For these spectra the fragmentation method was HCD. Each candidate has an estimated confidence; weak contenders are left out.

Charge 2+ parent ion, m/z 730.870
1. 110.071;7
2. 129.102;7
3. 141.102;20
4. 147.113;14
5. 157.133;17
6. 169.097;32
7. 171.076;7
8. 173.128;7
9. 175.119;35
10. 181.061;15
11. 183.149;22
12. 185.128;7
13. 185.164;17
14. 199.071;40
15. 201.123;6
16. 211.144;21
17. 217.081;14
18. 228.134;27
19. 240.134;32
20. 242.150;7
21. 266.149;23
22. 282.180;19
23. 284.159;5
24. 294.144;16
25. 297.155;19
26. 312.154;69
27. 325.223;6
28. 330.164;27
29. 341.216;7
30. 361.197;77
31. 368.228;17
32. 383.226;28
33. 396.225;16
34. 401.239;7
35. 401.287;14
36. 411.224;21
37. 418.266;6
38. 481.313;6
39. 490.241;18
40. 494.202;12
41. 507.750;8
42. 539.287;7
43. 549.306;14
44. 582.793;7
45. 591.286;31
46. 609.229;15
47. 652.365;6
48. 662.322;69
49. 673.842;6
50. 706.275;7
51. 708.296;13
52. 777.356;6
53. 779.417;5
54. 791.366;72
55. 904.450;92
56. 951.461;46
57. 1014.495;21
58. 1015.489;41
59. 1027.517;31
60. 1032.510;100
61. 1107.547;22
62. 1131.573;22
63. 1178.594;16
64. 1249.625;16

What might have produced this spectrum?
Q[Deamidated]SLVQLEATEWR (confident)

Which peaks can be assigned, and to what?
175.119 [y1]; 361.197 [y2]; 490.241 [y3]; 591.286 [y4]; 662.322 [y5]; 791.366 [y6]; 904.450 [y7]; 1032.510 [y8]; 1131.573 [y9]; 217.081 [b2]; 330.164 [b3]; 1014.495 [y8-H2O]; 1015.489 [y8-NH3]; 507.750 [y8-H2O++]; 199.071 [b2-H2O]; 312.154 [b3-H2O]; 411.224 [b4-H2O]; 539.287 [b5-H2O]; 652.365 [b6-H2O]; 173.128 [int. SL-CO]; 201.123 [int. SL]; 228.134 [int. VQ]; 242.150 [int. QL]; 341.216 [int. LVQ]

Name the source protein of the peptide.
Phostensin (PPP1R18, Q6NYC8), residues 251 to 262.

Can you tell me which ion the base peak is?
Ion: y8. m/z: 1032.510. Corresponds to the last 8 residues (QLEATEWR), charge 1+.